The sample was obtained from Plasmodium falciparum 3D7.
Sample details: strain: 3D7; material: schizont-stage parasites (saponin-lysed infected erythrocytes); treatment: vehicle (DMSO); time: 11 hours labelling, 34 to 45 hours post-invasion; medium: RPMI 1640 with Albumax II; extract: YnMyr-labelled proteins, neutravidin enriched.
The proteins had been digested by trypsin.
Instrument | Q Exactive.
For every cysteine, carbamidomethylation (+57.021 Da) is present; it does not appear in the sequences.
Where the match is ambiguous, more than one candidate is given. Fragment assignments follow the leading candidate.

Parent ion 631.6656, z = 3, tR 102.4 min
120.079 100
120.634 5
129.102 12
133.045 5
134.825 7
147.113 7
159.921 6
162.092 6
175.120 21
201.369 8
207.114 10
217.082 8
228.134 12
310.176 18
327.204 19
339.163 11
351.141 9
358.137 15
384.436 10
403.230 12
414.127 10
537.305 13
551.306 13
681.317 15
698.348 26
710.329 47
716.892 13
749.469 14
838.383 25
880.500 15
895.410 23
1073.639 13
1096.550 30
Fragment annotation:
y1 +K: 147.113
y2 +Y: 310.176
y4 +NL: 537.305
y7 +MIV: 880.500
b3 +NDQ: 358.137
b6 +LNI: 698.348
y1-H2O: 129.102
b6-NH3: 681.317
internal NIV: 327.204
Leading candidate: NDQLNIVTDMIVNLYK (confidence 0.99)
PTMs: none | Molecular formula: C83H137N21O27S | Theoretical neutral mass: 1891.9713 Da | Precursor mass error: +1.9 ppm | Intensity explained: 25% | Bonds covered: 6 of 15 | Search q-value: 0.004 | Protein's organism: Plasmodium falciparum | Observed mass: 1891.975 Da | Order taken from the database: N1-Q3, L4-I6, V7-D9, M10-V12, N13-L14